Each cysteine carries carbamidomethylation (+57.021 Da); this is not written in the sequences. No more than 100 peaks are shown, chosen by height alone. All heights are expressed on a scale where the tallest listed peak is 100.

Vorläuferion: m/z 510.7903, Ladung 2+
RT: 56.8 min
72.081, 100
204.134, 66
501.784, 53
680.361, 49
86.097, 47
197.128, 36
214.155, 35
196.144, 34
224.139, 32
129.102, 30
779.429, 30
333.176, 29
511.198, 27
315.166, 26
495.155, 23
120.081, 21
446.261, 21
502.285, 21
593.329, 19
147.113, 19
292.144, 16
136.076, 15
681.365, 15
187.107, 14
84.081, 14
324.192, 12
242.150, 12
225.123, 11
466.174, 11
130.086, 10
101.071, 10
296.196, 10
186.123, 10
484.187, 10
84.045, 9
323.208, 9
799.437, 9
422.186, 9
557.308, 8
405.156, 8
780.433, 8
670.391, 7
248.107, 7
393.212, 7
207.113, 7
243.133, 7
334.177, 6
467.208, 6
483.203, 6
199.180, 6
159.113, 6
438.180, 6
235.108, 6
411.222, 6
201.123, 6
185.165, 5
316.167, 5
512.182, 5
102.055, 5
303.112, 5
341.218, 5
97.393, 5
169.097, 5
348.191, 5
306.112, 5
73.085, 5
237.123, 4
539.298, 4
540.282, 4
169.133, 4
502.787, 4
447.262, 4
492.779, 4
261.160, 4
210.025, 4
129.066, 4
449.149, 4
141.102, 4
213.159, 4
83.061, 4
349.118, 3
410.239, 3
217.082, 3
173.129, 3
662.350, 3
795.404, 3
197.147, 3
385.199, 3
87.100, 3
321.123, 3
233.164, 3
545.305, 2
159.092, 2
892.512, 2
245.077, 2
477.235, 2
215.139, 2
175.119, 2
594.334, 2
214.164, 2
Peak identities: immonium V = 72.08; immonium V isotope = 73.09; immonium E-18 = 84.05; immonium K-17 = 84.08; immonium L/I = 86.10; immonium L/I isotope = 87.10; a1 = 101.07; immonium E = 102.06; immonium F = 120.08; y1-18 = 129.10; y1-17 = 130.09; y1 = 147.11; internal LV-28 = 185.17; y2-18 = 186.12; y2-17 = 187.11; y2 = 204.13; internal SF-28 = 207.11; internal LV = 213.16; a2 = 214.16; internal IE-28 = 215.14; b2-18 = 224.14; b2-17 = 225.12; internal FI-28 = 233.16; internal SF = 235.11; b2 = 242.15; internal IE = 243.13; internal FI = 261.16; y3-18 = 315.17; internal VSF-18 = 316.17; b3-18 = 323.21; b3-17 = 324.19; y3 = 333.18; internal VSF = 334.18; b3 = 341.22; internal SFI = 348.19; b4-18 = 410.24; b4-17 = 411.22; y4 = 446.26; internal LVSF = 447.26; internal SFIE = 477.24; precursor-18^2+ = 501.78; precursor-18^2+ isotope = 502.29; precursor-18^2+ 2nd isotope = 502.79; b5-18 = 557.31; y5 = 593.33; y5 isotope = 594.33; y6-18 = 662.35; b6-18 = 670.39; y6 = 680.36; y6 isotope = 681.37; y7 = 779.43; y7 isotope = 780.43; b7-18 = 799.44; y8 = 892.51
Rank 1: QLVSFIEGK (99%)
Modified residues: none
Chemical formula: C47H77N11O14
Precursor error: +0.9 ppm
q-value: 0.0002
Organism: Porites lobata
Precursor neutral mass: 1019.566 Da
Order not fixed by the main ion series: none

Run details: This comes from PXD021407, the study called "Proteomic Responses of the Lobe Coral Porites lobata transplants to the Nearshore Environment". Sample origin: Porites lobata. Reciprocal transplant experiment with lobe coral colonies from a polluted nearshore site and a less polluted offshore site, testing whether the populations are locally adapted. Fragments of three colonies per population were back- or cross-transplanted for 30 days (4 origin-by-site treatments) and the coral host proteome was compared. Recorded for this sample: material: coral fragment; extract: host S9 post-mitochondrial protein fraction, tryptic digest. The protease used was trypsin. Instrument used: Q Exactive. Fragmentation used: HCD.